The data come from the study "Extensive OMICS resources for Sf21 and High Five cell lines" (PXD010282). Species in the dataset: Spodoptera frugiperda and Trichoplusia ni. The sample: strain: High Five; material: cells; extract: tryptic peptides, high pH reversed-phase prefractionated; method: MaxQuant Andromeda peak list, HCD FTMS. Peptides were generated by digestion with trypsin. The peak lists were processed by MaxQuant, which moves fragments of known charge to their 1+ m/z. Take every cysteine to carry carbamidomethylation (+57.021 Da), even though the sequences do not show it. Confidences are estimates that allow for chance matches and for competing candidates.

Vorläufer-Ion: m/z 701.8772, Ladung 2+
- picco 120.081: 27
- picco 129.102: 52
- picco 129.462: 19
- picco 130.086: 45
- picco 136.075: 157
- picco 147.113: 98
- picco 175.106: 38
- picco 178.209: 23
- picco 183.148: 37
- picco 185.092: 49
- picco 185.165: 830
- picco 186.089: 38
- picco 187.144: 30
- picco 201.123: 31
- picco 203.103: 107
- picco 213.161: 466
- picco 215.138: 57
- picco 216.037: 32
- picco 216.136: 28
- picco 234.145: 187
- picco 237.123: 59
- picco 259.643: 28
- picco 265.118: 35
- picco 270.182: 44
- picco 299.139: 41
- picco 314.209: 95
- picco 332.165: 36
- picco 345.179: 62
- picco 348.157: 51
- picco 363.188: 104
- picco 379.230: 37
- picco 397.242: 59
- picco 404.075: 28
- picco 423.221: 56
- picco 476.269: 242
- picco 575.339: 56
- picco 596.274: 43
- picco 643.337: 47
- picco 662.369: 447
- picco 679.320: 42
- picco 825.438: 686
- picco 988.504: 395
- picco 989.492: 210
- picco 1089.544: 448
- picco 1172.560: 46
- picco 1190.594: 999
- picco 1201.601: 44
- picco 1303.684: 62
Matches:
1) VLTTYYSVLESK [0.99]
Monoisotopic mass: 1401.7391 Da | Share of listed intensity explained: 87% | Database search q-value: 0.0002 | Neutral mass: 1401.740 Da | Order not fixed by the main ion series: none
Peaks accounted for: 1190.59 [y(10)+], 185.17 [a(2)+], 825.44 [y(7)+], 213.16 [b(2)+], 1089.54 [y(9)+], 662.37 [y(6)+], 988.50 [y(8)+], 476.27 [y(4)+], 234.15 [y(2)+], 136.08 [imm(Y)], 203.10 [internal TT], 363.19 [y(3)+], 147.11 [y(1)+], 314.21 [b(3)+], 1303.68 [y(11)+], 345.18 [y(3)-H2O+], 237.12 [internal TY-CO], 397.24 [b(4)-H2O+], 215.14 [internal LT], 575.34 [y(5)+], 129.10 [y(1)-H2O+], 185.09 [internal TT-H2O], 643.34 [y(11)-H2O++], 130.09 [y(1)-NH3+], 175.11 [internal TT-CO], 265.12 [internal TY], 187.14 [internal LT-CO], 216.14 [y(2)-H2O+]